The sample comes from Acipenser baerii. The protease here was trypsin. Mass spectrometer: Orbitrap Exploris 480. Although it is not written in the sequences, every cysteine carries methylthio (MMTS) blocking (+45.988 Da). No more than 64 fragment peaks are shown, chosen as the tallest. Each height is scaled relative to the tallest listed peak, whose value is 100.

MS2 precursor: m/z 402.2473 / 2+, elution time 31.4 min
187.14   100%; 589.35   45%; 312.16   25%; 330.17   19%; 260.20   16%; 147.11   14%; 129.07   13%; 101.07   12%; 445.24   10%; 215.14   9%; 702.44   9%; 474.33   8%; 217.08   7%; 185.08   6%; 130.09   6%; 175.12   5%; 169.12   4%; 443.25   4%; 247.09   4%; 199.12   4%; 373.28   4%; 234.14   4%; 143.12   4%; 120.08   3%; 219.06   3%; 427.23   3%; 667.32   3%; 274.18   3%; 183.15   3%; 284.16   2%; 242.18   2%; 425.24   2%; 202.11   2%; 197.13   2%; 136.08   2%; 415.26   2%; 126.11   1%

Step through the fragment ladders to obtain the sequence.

Precursor m/z = 402.2473, charge = 2+, neutral mass = 802.480 Da.

Reading from the C-terminal end, the y series starts at water plus a proton (19.018):
y1 147.11: +128.09 = K
y2 260.20: +113.09 = L/I
y3 373.28: +113.08 = L/I
y4 474.33: +101.05 = T
y5 589.35: +115.02 = D
y6 702.44: +113.09 = L/I
Remainder from the last y ion to MH+: 101.05 = T

Starting from a proton (1.007), the b series reads from the N-terminus:
b2 215.14: +214.13 = a gap consistent with L/I + T
b3 330.17: +115.03 = D

Answer: the peptide is TIDTLIK, with calculated mass 802.480 Da. Telling L from I takes more than these masses.

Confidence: 0.99
Labelled peaks: 147.11 [y1]; 260.20 [y2]; 373.28 [y3]; 474.33 [y4]; 589.35 [y5]; 702.44 [y6]; 215.14 [b2]; 330.17 [b3]; 197.13 [b2-H2O]; 312.16 [b3-H2O]; 187.14 [a2]; 217.08 [internal DT]; 443.25 [internal IDTL]